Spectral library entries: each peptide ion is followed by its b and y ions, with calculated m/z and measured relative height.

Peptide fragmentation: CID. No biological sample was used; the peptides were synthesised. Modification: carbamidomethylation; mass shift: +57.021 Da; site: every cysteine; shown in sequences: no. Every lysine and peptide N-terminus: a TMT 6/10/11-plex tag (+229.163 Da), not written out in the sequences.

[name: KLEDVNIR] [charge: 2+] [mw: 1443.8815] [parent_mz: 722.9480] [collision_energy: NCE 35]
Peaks
288.2030 | 10 <y2>
402.2459 | 20 <y3>
472.7945 | 90 <b4++>
501.3144 | 999 <y4>
522.3287 | 20 <b5++>
579.3502 | 120 <b6++>
587.4281 | 90 <b1>
616.3413 | 150 <y5>
635.8922 | 180 <b7++>
700.5121 | 50 <b2>
745.3839 | 20 <y6>
829.5547 | 120 <b3>
858.4680 | 60 <y7>
944.5817 | 889 <b4>
1043.6501 | 20 <b5>
1157.6930 | 50 <b6>
1270.7771 | 90 <b7>

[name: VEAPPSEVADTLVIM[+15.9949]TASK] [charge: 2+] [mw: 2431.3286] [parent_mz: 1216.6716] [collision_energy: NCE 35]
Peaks
376.2757 | 136 <y1>
458.2812 | 826 <b2>
463.3078 | 197 <y2>
529.3184 | 999 <b3>
534.3448 | 123 <y3>
626.3711 | 148 <b4>
635.3926 | 222 <y4>
662.3732 | 12 <y10++>
747.4260 | 25 <y12++>
782.4280 | 197 <y5>
810.4559 | 99 <b6>
895.5120 | 308 <y6>
939.4985 | 407 <b7>
952.5161 | 703 <y16++>
988.0346 | 25 <y17++>
994.5804 | 210 <y7>
1038.5669 | 308 <b8>
1052.5559 | 25 <y18++>
1107.6646 | 123 <y8>
1109.6040 | 234 <b9>
1224.6310 | 530 <b10>
1323.7391 | 136 <y10>
1325.6786 | 136 <b11>
1394.7762 | 210 <y11>
1438.7627 | 197 <b12>
1493.8446 | 185 <y12>
1537.8311 | 506 <b13>
1622.8872 | 99 <y13>
1650.9152 | 345 <b14>
1709.9193 | 25 <y14>
1797.9506 | 62 <b15>
1806.9720 | 99 <y15>
1898.9983 | 37 <b16>
1904.0248 | 715 <y16>
1970.0354 | 49 <b17>
1975.0619 | 197 <y17>

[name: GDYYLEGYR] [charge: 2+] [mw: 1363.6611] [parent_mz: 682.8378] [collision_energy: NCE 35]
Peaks
287.1917 | 50 <b1>
338.1823 | 20 <y2>
395.2037 | 779 <y3>
402.2186 | 739 <b2>
524.2463 | 70 <y4>
565.2819 | 130 <b3>
637.3304 | 80 <y5>
728.3453 | 360 <b4>
800.3937 | 100 <y6>
841.4293 | 430 <b5>
963.4570 | 809 <y7>
970.4719 | 999 <b6>
1027.4934 | 310 <b7>
1078.4840 | 60 <y8>
1190.5568 | 190 <b8>

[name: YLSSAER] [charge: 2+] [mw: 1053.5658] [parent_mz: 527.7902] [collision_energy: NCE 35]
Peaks
175.1190 | 350 <y1>
231.6190 | 20 <y4++>
304.1616 | 20 <y2>
331.6770 | 20 <y6++>
375.1987 | 40 <y3>
393.2336 | 290 <b1>
462.2307 | 80 <y4>
506.3176 | 589 <b2>
549.2627 | 210 <y5>
593.3496 | 200 <b3>
662.3468 | 569 <y6>
680.3817 | 330 <b4>
751.4188 | 519 <b5>
880.4614 | 999 <b6>

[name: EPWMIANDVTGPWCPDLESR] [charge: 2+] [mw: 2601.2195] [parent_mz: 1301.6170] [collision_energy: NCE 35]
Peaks
456.2656 | 60 <b2>
504.2776 | 320 <y4>
619.3046 | 30 <y5>
642.3448 | 260 <b3>
659.2982 | 10 <y11++>
716.3574 | 320 <y6>
766.3459 | 20 <y13++>
773.3854 | 509 <b4>
823.3674 | 20 <y14++>
858.8859 | 110 <y15++>
876.3880 | 230 <y7>
886.4694 | 460 <b5>
957.5065 | 250 <b6>
1062.4673 | 60 <y8>
1071.5494 | 160 <b7>
1073.9879 | 40 <y18++>
1122.5143 | 90 <y19++>
1159.5200 | 430 <y9>
1186.5764 | 999 <b8>
1216.5415 | 669 <y10>
1285.6448 | 130 <b9>
1317.5892 | 470 <y11>
1386.6925 | 250 <b10>
1416.6576 | 929 <y12>
1443.7140 | 170 <b11>
1531.6846 | 200 <y13>
1540.7667 | 10 <b12>
1645.7275 | 300 <y14>
1716.7646 | 609 <y15>
1726.8461 | 90 <b13>
1829.8486 | 260 <y16>
1886.8767 | 110 <b14>
1960.8892 | 110 <y17>
1983.9294 | 10 <b15>

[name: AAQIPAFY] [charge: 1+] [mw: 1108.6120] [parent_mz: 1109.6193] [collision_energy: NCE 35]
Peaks
372.2444 | 110 <b2>
497.2395 | 40 <y4>
500.3030 | 639 <b3>
610.3235 | 20 <y5>
613.3871 | 999 <b4>
710.4398 | 30 <b5>
781.4769 | 150 <b6>
928.5453 | 490 <b7>

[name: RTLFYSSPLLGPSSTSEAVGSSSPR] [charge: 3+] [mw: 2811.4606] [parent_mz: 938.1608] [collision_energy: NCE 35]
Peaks
359.2037 | 30 <y3>
374.2394 | 30 <b4++>
386.2713 | 20 <b1>
446.2358 | 40 <y4>
455.7710 | 30 <b5++>
487.3190 | 10 <b2>
499.2870 | 70 <b6++>
533.2678 | 80 <y5>
542.8030 | 100 <b7++>
582.7782 | 120 <y12++>
590.2892 | 549 <y6>
591.3295 | 170 <b8++>
600.4031 | 20 <b3>
626.2942 | 20 <y13++>
647.8715 | 999 <b9++>
674.8206 | 130 <y14++>
689.3577 | 240 <y7>
703.3313 | 150 <y15++>
704.4135 | 989 <b10++>
732.9243 | 919 <b11++>
747.4715 | 60 <b4>
759.8734 | 50 <y16++>
760.3948 | 380 <y8>
781.4506 | 30 <b12++>
816.4154 | 80 <y17++>
824.9666 | 140 <b13++>
864.9418 | 170 <y18++>
868.4827 | 180 <b14++>
889.4374 | 130 <y9>
908.4578 | 60 <y19++>
910.5348 | 140 <b5>
919.0065 | 90 <b15++>
962.5225 | 130 <b16++>
976.4694 | 310 <y10>
997.5668 | 40 <b6>
1027.0438 | 310 <b17++>
1033.5055 | 10 <y21++>
1062.5624 | 360 <b18++>
1077.5171 | 270 <y11>
1084.5989 | 200 <b7>
1107.0397 | 20 <y22++>
1112.0966 | 400 <b19++>
1140.6073 | 80 <b20++>
1163.5817 | 10 <y23++>
1164.5491 | 190 <y12>
1184.1233 | 30 <b21++>
1227.6393 | 30 <b22++>
1251.5812 | 90 <y13>
1271.1554 | 70 <b23++>
1294.7357 | 200 <b9>
1319.6818 | 50 <b24++>
1348.6339 | 559 <y14>
1405.6554 | 659 <y15>
1407.8197 | 440 <b10>
1464.8412 | 250 <b11>
1518.7395 | 110 <y16>
1631.8235 | 20 <y17>
1728.8762 | 20 <y18>

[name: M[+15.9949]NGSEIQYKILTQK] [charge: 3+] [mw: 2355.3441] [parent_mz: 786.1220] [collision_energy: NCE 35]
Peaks
376.2757 | 999 <y1>
605.3820 | 999 <y3>
718.4661 | 999 <y4>
763.4079 | 999 <b9++>
819.9499 | 999 <b10++>
876.4919 | 999 <b11++>
990.5801 | 999 <y13++>

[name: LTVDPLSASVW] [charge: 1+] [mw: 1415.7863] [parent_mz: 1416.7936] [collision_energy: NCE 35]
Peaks
444.3019 | 20 <b2>
462.2347 | 20 <y4>
543.3704 | 30 <b3>
658.3973 | 999 <b4>
759.4036 | 30 <y7>
868.5341 | 190 <b6>
874.4305 | 10 <y8>
955.5662 | 130 <b7>
973.4989 | 20 <y9>
1026.6033 | 270 <b8>
1113.6353 | 470 <b9>
1212.7037 | 390 <b10>

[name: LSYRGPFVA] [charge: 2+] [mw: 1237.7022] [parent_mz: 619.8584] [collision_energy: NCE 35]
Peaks
189.1234 | 20 <y2>
343.2543 | 140 <b1>
375.2290 | 190 <b4++>
403.7397 | 100 <b5++>
430.2863 | 100 <b2>
433.2445 | 20 <y4>
452.2661 | 40 <b6++>
490.2660 | 60 <y5>
525.8004 | 519 <b7++>
575.3345 | 999 <b8++>
593.3496 | 100 <b3>
646.3671 | 40 <y6>
749.4507 | 170 <b4>
806.4722 | 40 <b5>
809.4304 | 120 <y7>
896.4625 | 599 <y8>
1050.5934 | 90 <b7>

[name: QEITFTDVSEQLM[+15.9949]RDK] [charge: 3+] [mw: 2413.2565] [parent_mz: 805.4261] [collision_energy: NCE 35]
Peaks
376.2757 | 999 <y1>
487.2714 | 333 <b2>
675.8661 | 666 <y9++>
783.9034 | 666 <y11++>
1020.0013 | 999 <b15++>
1029.0248 | 333 <y15++>
1064.5461 | 999 <b7>

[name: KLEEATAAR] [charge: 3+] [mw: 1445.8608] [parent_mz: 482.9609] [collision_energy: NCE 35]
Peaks
175.1190 | 333 <y1>
246.1561 | 83 <y2>
294.2177 | 166 <b1++>
317.1932 | 50 <y3>
350.7597 | 183 <b2++>
374.1852 | 17 <y7++>
415.2810 | 699 <b3++>
418.2408 | 117 <y4>
430.7273 | 67 <y8++>
489.2780 | 183 <y5>
515.3209 | 266 <b5++>
565.8447 | 466 <b6++>
587.4281 | 117 <b1>
601.3633 | 999 <b7++>
618.3206 | 283 <y6>
636.8818 | 949 <b8++>
747.3632 | 117 <y7>
829.5547 | 17 <b3>
860.4472 | 133 <y8>